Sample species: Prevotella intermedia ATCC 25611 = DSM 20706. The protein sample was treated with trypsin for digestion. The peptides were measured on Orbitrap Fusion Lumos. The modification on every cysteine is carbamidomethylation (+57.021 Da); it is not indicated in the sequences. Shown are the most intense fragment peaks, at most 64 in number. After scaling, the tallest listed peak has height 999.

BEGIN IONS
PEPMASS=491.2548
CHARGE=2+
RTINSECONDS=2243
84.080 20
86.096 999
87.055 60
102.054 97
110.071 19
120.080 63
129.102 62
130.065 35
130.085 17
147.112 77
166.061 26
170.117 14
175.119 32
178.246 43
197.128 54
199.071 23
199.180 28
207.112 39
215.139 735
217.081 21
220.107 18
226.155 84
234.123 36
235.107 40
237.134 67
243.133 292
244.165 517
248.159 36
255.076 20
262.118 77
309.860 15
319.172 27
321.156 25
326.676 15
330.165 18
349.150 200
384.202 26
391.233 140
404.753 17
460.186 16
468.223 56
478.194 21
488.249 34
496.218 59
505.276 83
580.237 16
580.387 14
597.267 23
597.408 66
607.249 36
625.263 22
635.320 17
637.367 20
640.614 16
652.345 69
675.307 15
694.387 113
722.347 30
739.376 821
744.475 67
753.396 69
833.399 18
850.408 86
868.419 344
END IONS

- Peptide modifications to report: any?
  No, none.

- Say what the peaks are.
  y1 +K at 147.11; y2 +P at 244.17; y3 +F at 391.23; y4 +N at 505.28; y5 +F at 652.35; y5++ at 326.68; y6 +S at 739.38; y7 +E at 868.42; b2 +LE at 243.13; b3 +S at 330.17; y1-H2O at 129.10; y1-NH3 at 130.09; y2-H2O at 226.16; y4-NH3 at 488.25; y5-NH3 at 635.32; y6-NH3 at 722.35; y7-H2O at 850.41; a2 at 215.14; ES-H2O internal at 199.07; SF-CO internal at 207.11; ES internal at 217.08; FN-CO internal at 234.12; SF internal at 235.11; FN internal at 262.12; SFN internal at 349.15; ESFN internal at 478.19; SFNF internal at 496.22; imm. K-NH3 at 84.08; imm. L/I at 86.10; imm. N at 87.06; imm. E at 102.05; imm. F at 120.08

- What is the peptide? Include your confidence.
  - LESFNFPK (prob. 0.99)

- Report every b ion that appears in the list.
  b2 and b3.

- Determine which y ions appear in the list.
  y1, y2, y3, y4, y5, y6 and y7.

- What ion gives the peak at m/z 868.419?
  m/z 868.419 corresponds to y7, i.e. the last 7 residues (ESFNFPK), charge 1+.

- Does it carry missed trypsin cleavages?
  Zero.